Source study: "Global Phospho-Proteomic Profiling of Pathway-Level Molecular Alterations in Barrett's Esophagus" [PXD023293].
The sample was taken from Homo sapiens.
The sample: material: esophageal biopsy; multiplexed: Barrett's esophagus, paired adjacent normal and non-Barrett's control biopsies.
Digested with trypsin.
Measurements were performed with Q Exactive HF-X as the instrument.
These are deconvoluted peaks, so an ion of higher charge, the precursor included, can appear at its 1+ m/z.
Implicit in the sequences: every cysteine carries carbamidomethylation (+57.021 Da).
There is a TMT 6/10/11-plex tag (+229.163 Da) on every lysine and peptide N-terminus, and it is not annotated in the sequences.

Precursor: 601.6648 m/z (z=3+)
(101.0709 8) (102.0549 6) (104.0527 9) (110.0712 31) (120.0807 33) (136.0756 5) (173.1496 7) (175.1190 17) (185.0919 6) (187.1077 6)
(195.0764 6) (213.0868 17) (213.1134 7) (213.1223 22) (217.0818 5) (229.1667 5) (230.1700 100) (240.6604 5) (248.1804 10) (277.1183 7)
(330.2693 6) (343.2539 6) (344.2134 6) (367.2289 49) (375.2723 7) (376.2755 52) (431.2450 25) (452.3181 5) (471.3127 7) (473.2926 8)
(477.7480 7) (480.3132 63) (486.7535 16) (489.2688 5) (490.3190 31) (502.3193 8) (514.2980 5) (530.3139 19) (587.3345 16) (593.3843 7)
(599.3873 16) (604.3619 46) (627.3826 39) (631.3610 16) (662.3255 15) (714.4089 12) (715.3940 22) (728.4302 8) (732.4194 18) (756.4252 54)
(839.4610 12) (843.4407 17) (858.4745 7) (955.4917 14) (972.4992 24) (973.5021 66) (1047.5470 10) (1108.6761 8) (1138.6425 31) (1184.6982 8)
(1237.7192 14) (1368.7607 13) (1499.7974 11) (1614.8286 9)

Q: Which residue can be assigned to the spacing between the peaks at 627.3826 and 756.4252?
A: With a residue mass of 129.0426, glutamate (E) matches the gap of 129.0426.

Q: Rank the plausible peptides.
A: HLFETDVQNNK, 99%

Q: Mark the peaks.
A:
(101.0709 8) [Q immonium] (102.0549 6) [E immonium] (104.0527 9) [n/a] (110.0712 31) [H immonium] (120.0807 33) [F immonium] (136.0756 5) [n/a] (173.1496 7) [n/a] (175.1190 17) [n/a] (185.0919 6) [n/a] (187.1077 6) [n/a]
(195.0764 6) [n/a] (213.0868 17) [n/a] (213.1134 7) [n/a] (213.1223 22) [n/a] (217.0818 5) [TD internal] (229.1667 5) [n/a] (230.1700 100) [tag ion] (240.6604 5) [b2^2] (248.1804 10) [n/a] (277.1183 7) [FE internal]
(330.2693 6) [n/a] (343.2539 6) [n/a] (344.2134 6) [n/a] (367.2289 49) [b1] (375.2723 7) [n/a] (376.2755 52) [y1] (431.2450 25) [n/a] (452.3181 5) [a2] (471.3127 7) [n/a] (473.2926 8) [y2-NH3]
(477.7480 7) [b6-H2O^2] (480.3132 63) [b2] (486.7535 16) [b6^2] (489.2688 5) [n/a] (490.3190 31) [y2] (502.3193 8) [n/a] (514.2980 5) [n/a] (530.3139 19) [n/a] (587.3345 16) [y3-NH3] (593.3843 7) [n/a]
(599.3873 16) [a3] (604.3619 46) [y3] (627.3826 39) [b3] (631.3610 16) [n/a] (662.3255 15) [n/a] (714.4089 12) [y4-H2O] (715.3940 22) [y4-NH3] (728.4302 8) [a4] (732.4194 18) [y4] (756.4252 54) [b4]
(839.4610 12) [b5-H2O] (843.4407 17) [n/a] (858.4745 7) [n/a] (955.4917 14) [n/a] (972.4992 24) [b6] (973.5021 66) [n/a] (1047.5470 10) [n/a] (1108.6761 8) [n/a] (1138.6425 31) [n/a] (1184.6982 8) [n/a]
(1237.7192 14) [n/a] (1368.7607 13) [n/a] (1499.7974 11) [n/a] (1614.8286 9) [n/a]

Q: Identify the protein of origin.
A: MAGUK p55 subfamily member 7 (MPP7, Q5T2T1), residues 423 to 433.

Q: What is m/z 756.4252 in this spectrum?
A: What appears at m/z 756.4252 is b4, namely the first 4 residues (HLFE), charge 1+.

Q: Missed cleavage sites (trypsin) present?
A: Missed cleavages: none.